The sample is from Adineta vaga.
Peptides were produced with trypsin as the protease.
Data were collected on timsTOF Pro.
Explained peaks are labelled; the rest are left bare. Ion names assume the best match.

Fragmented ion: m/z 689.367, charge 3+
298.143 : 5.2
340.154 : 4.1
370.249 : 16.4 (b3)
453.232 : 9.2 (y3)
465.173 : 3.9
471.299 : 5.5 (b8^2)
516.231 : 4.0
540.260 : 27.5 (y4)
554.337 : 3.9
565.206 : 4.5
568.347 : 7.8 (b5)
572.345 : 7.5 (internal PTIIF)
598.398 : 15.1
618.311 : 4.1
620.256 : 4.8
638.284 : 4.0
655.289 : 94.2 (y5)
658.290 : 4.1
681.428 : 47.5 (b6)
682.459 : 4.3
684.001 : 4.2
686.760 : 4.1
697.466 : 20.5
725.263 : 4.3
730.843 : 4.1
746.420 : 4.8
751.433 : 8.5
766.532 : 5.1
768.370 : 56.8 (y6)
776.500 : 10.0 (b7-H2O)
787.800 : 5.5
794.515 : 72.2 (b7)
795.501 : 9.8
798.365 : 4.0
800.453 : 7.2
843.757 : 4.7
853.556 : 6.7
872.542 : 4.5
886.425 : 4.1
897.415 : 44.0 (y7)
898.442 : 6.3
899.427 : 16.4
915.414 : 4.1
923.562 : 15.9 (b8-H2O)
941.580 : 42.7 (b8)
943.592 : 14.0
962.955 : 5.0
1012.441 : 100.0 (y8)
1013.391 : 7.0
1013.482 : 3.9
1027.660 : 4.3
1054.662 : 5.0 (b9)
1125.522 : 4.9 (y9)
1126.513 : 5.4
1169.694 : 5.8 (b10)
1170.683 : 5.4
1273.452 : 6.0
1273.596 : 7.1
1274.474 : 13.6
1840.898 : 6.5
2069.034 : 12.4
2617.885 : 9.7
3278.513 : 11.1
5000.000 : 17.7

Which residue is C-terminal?
Arginine (R).

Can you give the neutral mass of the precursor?
Neutral mass = 3 × (m/z − 1.00728) = 2065.079 Da.

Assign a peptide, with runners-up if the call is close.
KLQPTIIFIDEIDSFMR (90%)